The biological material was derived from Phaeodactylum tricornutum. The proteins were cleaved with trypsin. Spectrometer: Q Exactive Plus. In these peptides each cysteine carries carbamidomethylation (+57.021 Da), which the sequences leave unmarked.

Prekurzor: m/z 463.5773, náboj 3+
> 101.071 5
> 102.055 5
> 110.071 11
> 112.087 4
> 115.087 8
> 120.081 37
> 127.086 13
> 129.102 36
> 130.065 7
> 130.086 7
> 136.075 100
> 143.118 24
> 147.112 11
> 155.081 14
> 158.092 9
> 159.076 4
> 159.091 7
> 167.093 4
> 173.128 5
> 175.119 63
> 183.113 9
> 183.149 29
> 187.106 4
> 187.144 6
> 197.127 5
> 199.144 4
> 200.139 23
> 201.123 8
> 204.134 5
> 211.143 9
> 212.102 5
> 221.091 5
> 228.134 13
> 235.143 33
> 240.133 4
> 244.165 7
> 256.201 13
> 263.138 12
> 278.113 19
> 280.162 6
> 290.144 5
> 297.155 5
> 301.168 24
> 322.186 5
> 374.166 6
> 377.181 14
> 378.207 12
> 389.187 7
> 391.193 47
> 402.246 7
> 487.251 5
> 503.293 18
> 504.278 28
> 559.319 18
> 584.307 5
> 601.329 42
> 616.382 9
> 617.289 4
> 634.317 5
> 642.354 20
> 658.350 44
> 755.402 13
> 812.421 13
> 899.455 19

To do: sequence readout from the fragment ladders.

Precursor: m/z 463.5773; charge: 3+; neutral mass: 1387.710 Da.

y ladder (C-terminus first), start = water + proton (19.018):
y1 175.119: +156.101 = R
y2 290.144: +115.025 = D
y3 391.193: +101.049 = T
y4 504.278: +113.085 = L/I
y5 601.329: +97.051 = P
y6 658.350: +57.021 = G
y7 755.402: +97.052 = P
y8 812.421: +57.019 = G
y9 899.455: +87.034 = S
MH+ exceeds the last y ion by 489.26, corresponding to an unread stretch

Start at 1.007 (a proton) and follow the b series from the N-terminus:
b2 263.138: +262.131 = tentatively V + Y, order unknown
b3 377.181: +114.043 = N
b 634.317: +257.136 = tentatively A + W, or E + K, or R + T, order unknown

The complement of y 899.455 lies 113.09 from b 377.181: L/I

That gives <gap 262.131>NLSGPGPLTDR; these steps do not settle the rest. Mass does not tell L from I, so L stands for either.

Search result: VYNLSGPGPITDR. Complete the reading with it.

Gap 262.131 -> VY (262.132)
Whole peptide: calculated 1387.710 Da, measured 1387.710.

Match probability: 0.99
Marked peaks:
175.119 y1
290.144 y2
391.193 y3
504.278 y4
601.329 y5
301.168 y5++
658.350 y6
755.402 y7
378.207 y7++
812.421 y8
899.455 y9
263.138 b2
377.181 b3
634.317 b6
158.092 y1-NH3
374.166 y3-NH3
487.251 y4-NH3
584.307 y5-NH3
617.289 b6-NH3
235.143 a2
127.086 int GP-CO
155.081 int GP
173.128 int LS-CO
183.113 int LS-H2O
183.149 int PI-CO
200.139 int NL-CO
201.123 int LS
211.143 int PI
212.102 int GPG
228.134 int NL
278.113 int YN
112.087 imm(R-NH3)
136.075 imm(Y)